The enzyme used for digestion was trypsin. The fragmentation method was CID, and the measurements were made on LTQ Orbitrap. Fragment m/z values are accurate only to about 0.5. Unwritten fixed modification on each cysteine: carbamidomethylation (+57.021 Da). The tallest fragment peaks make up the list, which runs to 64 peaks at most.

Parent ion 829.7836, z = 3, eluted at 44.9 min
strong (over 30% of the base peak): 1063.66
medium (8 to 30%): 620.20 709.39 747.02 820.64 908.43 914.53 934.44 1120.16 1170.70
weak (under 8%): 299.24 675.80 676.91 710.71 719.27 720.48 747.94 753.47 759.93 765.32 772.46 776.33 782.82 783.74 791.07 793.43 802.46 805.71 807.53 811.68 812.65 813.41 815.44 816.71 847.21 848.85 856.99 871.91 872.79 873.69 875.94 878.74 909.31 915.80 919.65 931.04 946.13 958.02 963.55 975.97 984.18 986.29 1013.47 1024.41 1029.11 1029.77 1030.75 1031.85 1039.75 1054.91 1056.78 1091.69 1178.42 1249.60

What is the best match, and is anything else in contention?
#1 FTLPNVALLRDDVEQGVPNYVK (0.99)

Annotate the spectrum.
620.20 → y5
709.39 → y19^3
719.27 → y6
747.02 → y20^3
759.93 → y13^2
776.33 → y7
908.43 → y16^2
934.44 → b17^2
958.02 → y17^2
1063.66 → y19^2
1120.16 → y20^2
1170.70 → y21^2